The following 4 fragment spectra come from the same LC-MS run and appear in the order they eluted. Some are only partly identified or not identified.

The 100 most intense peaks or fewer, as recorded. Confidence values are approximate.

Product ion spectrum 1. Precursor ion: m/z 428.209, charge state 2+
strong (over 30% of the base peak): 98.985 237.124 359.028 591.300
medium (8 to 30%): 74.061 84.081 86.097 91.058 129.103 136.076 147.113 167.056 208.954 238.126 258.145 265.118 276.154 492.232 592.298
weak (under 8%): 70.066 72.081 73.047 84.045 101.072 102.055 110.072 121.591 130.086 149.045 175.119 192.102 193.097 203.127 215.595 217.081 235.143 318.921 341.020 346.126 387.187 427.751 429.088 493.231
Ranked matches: unassigned

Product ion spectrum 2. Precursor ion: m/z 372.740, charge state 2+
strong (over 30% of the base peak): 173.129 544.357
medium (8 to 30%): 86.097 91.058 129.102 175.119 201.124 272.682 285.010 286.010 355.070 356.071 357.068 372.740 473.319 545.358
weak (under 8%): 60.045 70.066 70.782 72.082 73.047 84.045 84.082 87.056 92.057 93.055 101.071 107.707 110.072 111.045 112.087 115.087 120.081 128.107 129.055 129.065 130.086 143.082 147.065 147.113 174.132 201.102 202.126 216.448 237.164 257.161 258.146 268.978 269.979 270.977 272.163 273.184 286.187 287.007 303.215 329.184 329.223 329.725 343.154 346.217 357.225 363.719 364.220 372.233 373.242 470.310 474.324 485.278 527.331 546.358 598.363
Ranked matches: none found

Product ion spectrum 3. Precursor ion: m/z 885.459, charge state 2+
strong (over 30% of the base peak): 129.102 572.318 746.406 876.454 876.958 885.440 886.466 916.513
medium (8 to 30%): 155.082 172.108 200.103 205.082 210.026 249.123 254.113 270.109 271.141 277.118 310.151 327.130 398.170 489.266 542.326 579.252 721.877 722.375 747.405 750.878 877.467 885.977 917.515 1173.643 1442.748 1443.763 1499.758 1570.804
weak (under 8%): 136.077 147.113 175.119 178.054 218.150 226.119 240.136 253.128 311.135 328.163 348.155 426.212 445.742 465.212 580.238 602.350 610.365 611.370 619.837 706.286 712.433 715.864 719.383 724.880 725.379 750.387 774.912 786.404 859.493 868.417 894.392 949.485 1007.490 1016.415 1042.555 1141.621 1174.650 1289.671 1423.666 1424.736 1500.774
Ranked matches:
  QAAGPGDGSLGIGSLKGVGE: 98%
Peak assignments:
int(GP): 155.082
a2: 172.108
b2: 200.103
y2: 205.082
int(AGP): 226.119
b3-H2O: 253.128
b3-NH3: 254.113
int(PGD): 270.109
b3: 271.141
b4-H2O: 310.151
b4-NH3: 311.135
int(GPGD): 327.130
b4: 328.163
b6-NH3: 465.212
y5: 489.266
b7-H2O: 579.252
b7-NH3: 580.238
y6: 602.350
y16^2: 721.877
y16^2+i: 722.375
b17-H2O^2: 724.880
b17-H2O^2+i: 725.379
y8: 746.406
y8+i: 747.405
y17^2: 750.387
b18-NH3^2: 774.912
y9: 859.493
parent-H2O^2: 876.454
parent-H2O^2+i: 876.958
parent-H2O^2+2i: 877.467
b11-NH3: 894.392
y10: 916.513
y10+i: 917.515
b12-NH3: 1007.490
y13: 1173.643
y13+i: 1174.650
y16-H2O: 1424.736
y16: 1442.748
y16+i: 1443.763
y17: 1499.758
y17+i: 1500.774
y18: 1570.804

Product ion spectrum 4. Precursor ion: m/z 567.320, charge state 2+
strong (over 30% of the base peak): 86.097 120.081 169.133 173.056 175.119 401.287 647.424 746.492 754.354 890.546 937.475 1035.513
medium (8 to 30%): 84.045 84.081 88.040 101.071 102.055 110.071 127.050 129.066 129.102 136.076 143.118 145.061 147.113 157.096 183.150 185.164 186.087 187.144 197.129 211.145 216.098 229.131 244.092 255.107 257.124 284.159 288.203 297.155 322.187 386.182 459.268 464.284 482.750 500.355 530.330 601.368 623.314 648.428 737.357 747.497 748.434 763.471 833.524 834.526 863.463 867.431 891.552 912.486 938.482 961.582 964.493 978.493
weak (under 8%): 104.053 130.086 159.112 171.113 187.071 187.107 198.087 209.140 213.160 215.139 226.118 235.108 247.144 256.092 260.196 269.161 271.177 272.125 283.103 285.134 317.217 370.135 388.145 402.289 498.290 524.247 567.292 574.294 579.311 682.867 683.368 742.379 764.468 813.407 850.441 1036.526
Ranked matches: unknown
Part of the spectrum fits: VGDDFAELLR (2+), giving b2 157.096, y1 175.119, b3 272.125, y2 288.203, y3 401.287, y4 530.330, y5 601.368, y6 748.434, y7 863.463, y8 978.493, y9 1035.513

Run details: The origin of the sample is Frankia alni. The sample: strain: ACN14a. Proteolytic enzyme: trypsin. The spectra were recorded on Q Exactive HF.